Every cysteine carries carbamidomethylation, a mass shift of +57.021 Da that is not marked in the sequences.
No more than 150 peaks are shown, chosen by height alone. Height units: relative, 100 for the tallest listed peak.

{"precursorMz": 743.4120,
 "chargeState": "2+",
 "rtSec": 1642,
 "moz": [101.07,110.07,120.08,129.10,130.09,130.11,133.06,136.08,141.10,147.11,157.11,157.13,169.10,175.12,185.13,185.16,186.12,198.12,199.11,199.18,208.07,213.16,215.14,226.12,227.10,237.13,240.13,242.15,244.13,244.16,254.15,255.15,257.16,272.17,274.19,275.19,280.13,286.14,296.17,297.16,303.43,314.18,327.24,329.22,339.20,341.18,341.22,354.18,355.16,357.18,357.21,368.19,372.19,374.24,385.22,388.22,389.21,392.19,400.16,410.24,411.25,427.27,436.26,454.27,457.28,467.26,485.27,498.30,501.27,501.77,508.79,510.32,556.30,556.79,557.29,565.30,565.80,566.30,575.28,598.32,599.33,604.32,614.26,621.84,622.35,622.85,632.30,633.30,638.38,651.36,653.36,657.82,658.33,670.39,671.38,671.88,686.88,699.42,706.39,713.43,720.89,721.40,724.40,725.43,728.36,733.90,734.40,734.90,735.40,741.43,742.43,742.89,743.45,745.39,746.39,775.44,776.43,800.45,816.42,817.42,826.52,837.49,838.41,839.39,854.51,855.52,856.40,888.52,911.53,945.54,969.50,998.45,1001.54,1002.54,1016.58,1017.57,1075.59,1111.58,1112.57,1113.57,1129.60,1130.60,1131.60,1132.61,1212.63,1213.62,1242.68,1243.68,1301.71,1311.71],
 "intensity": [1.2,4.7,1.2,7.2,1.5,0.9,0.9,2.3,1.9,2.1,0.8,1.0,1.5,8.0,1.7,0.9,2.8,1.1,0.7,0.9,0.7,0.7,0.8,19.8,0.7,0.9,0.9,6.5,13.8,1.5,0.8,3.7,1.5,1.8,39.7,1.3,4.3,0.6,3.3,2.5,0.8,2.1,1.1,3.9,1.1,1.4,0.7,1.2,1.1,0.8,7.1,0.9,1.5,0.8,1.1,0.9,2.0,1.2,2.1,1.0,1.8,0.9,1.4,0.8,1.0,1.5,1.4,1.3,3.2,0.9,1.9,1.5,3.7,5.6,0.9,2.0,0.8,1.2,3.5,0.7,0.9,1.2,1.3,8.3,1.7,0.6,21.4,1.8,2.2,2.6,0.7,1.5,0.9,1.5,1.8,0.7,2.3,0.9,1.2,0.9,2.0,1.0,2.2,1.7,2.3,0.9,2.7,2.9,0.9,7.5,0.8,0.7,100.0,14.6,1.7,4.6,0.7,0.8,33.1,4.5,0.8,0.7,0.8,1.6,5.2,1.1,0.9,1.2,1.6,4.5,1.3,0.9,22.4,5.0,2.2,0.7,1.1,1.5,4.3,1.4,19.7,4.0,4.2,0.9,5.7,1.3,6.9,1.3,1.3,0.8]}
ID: LAGLDAGLHQVHVR [90%]
Mods: none
Mass error: -7.9 ppm
Measured neutral mass: 1484.809 Da
Explained peaks: 175.12 y1 | 274.19 y2 | 411.25 y3 | 510.32 y4 | 638.38 y5 | 775.44 y6 | 888.52 y7 | 945.54 y8 | 1016.58 y9 | 508.79 y9^2 | 1131.60 y10 | 1301.71 y12 | 651.36 y12^2 | 686.88 y13^2 | 185.13 b2 | 242.15 b3 | 598.32 b7 | 1075.59 b11 | 1311.71 b13 | 157.11 y1-18 | 257.16 y2-17 | 157.13 a2 | 734.90 precursor-17^2 | 286.14 GLD internal | 357.18 AGLD internal | 101.07 imm. Q | 110.07 imm. H | 275.19 y2 iso1 | 735.40 precursor-17^2 iso1 | 776.43 y6 iso1 | 1017.57 y9 iso1 | 1132.61 y10 iso1

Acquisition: The sample was digested using trypsin. Recorded on Q Exactive HF-X.